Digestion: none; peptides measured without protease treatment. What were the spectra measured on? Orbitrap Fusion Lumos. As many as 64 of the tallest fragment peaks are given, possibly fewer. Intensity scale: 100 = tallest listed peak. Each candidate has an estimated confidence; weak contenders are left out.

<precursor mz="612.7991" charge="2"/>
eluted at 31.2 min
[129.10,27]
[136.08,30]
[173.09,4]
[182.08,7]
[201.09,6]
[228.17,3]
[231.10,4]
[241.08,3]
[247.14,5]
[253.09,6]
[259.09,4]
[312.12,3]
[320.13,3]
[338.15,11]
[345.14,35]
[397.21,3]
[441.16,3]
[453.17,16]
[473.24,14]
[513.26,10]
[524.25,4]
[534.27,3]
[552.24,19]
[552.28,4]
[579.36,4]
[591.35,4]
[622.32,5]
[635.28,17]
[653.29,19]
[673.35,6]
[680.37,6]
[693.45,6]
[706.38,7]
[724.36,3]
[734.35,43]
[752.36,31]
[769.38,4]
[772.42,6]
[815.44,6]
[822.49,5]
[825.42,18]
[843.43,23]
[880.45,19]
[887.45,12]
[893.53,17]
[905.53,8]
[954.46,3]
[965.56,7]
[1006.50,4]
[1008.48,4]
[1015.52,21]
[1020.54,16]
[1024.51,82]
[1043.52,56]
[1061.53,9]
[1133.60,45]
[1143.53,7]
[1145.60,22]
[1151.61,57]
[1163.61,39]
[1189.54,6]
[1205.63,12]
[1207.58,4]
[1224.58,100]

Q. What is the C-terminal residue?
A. Tyrosine, symbol Y.

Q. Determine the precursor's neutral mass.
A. 1223.584 Da = 2 × (m/z − 1.00728).

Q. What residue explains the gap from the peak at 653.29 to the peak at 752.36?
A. The two peaks differ by 99.07; this matches valine (V), residue mass 99.07.

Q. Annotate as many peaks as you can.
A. 136.08 is Y immonium; 173.09 is a2; 182.08 is y1; 201.09 is b2; 228.17 is internal VK; 253.09 is internal HD; 320.13 is b3-18; 338.15 is b3; 345.14 is y2; 453.17 is b4; 473.24 is y3; 513.26 is b9-18(2+); 524.25 is a5; 552.24 is b5; 635.28 is b6-18; 653.29 is b6; 673.35 is y5; 724.36 is a7; 734.35 is b7-18; 752.36 is b7; 772.42 is y6; 880.45 is b8; 887.45 is y7; 1006.50 is y8-18; 1015.52 is a9; 1024.51 is y8; 1043.52 is b9; 1224.58 is parent

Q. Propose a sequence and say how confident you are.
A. AEHDVTVKYY
ID confidence: 99%
Runners-up: none close

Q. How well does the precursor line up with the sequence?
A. The theoretical m/z is 612.7984, which gives an error of +1.1 ppm.

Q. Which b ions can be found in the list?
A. b2, b3, b4, b5, b6, b7, b8 and b9.

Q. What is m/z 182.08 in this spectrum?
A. m/z 182.08 is y1: the last residue (Y), charge 1+.